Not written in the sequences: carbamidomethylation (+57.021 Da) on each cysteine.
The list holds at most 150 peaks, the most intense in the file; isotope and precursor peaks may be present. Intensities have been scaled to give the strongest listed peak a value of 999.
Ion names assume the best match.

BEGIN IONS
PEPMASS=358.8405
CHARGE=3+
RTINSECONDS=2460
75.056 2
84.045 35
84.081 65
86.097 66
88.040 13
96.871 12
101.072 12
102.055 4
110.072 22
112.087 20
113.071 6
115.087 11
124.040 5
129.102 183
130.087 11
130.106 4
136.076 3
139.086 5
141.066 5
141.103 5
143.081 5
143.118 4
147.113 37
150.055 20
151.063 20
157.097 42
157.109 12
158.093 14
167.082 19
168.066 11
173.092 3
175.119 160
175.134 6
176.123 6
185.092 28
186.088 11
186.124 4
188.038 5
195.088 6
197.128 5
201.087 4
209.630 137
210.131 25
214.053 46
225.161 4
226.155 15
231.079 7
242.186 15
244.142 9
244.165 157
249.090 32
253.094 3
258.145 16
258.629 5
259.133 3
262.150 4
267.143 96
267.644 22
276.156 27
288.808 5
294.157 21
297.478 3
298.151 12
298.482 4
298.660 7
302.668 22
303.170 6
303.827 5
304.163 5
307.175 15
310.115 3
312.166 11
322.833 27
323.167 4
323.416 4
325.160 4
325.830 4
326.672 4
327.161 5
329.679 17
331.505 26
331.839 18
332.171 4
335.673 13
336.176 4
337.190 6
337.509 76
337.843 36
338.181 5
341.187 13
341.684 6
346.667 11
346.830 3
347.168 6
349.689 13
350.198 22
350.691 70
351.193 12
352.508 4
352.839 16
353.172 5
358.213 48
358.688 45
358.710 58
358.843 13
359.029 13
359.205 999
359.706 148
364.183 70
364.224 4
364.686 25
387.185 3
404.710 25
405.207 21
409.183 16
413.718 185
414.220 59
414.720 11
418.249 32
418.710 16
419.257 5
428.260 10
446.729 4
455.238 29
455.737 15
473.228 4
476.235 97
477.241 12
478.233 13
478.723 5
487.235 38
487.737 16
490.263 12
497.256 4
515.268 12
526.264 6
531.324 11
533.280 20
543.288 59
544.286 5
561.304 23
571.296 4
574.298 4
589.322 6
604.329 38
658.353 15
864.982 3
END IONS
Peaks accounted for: Imm-H 110.072 | Imm-R-NH3 112.087 | y1-H2O 157.109 | y1-NH3 158.093 | y1 175.119 | y1+i 176.123 | b2-CH4SO 185.092 | y3^2 209.630 | y3^2+i 210.131 | b2-H2O 231.079 | b2 249.090 | y4-NH3^2 258.629 | y4-NH3^2+i 259.133 | y4^2 267.143 | y4^2+i 267.644 | int. VGH 294.157 | int. GHN(+0.98) 310.115 | y8^3 325.160 | y5-NH3^2 327.161 | y5^2 335.673 | y5^2+i 336.176 | precursor-CH4SO^3 337.509 | precursor-CH4SO^3+i 337.843 | precursor-CH4SO^3+2i 338.181 | precursor-H2O^3 352.839 | precursor-H2O^3+i 353.172 | precursor^3 358.843 | y6^2 364.183 | y6^2+i 364.686 | y7-H2O^2 404.710 | int. VGHN(+0.98) 409.183 | y7^2 413.718 | y7^2+i 414.220 | y7^2+2i 414.720 | y3 418.249 | y8-CH4SO^2 455.238 | y8-CH4SO^2+i 455.737 | y8-H2O^2 478.233 | y8-NH3^2 478.723 | y8^2 487.235 | y8^2+i 487.737 | y4-H2O 515.268 | y4 533.280
What it could be:
#1 TM(+15.99)VGHN(+0.98)SRR (confidence 0.99)
Calculated monoisotopic mass: 1073.5036 Da
Precursor mass error: -3.7 ppm
Explained intensity: 31%
Bonds covered: 7 of 8
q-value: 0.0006
Precursor neutral mass: 1073.500 Da
Residues whose order the peaks leave open: S7-R8

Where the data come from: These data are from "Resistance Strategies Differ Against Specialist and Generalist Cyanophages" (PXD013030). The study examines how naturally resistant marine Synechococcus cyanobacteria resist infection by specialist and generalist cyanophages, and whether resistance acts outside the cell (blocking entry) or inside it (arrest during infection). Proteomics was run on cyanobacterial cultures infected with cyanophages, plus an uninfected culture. Sample details: organism: Synechococcus; treatment: cyanophage infection. Proteolysis was carried out with trypsin. Fragmentation by HCD; spectra measured on Q Exactive.